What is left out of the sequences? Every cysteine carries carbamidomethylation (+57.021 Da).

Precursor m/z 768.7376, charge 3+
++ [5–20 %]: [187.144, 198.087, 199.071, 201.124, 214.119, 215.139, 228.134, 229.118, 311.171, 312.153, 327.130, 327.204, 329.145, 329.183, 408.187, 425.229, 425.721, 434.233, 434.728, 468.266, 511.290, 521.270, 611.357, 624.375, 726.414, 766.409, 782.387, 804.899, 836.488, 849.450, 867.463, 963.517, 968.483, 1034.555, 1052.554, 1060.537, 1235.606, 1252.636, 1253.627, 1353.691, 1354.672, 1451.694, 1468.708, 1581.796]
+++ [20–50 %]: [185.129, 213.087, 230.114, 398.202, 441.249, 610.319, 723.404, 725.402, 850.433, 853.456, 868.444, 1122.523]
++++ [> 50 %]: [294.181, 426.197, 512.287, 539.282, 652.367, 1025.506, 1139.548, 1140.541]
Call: ALPDGGVIIN[+0.9840]TLNGDQNVAFFK
Reliability: 0.75
Next best: ALPDGGVIINTLN[+0.9840]GDQNVAFFK 0.15
Positional isomers that this scan does not fully resolve.
Fragment ions under the best match: y2 +FK (294.181); y3 +F (441.249); y4 +A (512.287); y5 +V (611.357); y6 +N (725.402); y7 +Q (853.456); y8 +D (968.483); y9 +G (1025.506); y10 +N (1139.548); y11 +L (1252.636); y12 +T (1353.691); y13 +N[+0.9840] (1468.708); y14 +I (1581.796); y20^2+ (1060.537); b2 +AL (185.129); b7 (610.319); b8 +I (723.404); b9 +I (836.488); b11 +N[+0.9840]T (1052.554); y10-17 (1122.523); y11-17 (1235.606); y13-17 (1451.694); y14-18^2+ (782.387); b11-18 (1034.555); int. TL-28 (187.144); int. IN[+0.9840]-28 (201.124); int. PD (213.087); int. NV (214.119); int. TL (215.139); int. LN (228.134); int. IN[+0.9840] (229.118); int. TLN-18 (311.171); int. PDGG (327.130); int. GGVI (327.204); int. DGGV (329.145); int. TLN (329.183); int. PDGGV (426.197); int. PDGGVI (539.282)

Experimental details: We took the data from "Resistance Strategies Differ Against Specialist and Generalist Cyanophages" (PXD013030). Recorded for this sample: organism: Synechococcus; treatment: cyanophage infection. The digesting enzyme was trypsin. MS instrument: Q Exactive | fragmentation: HCD.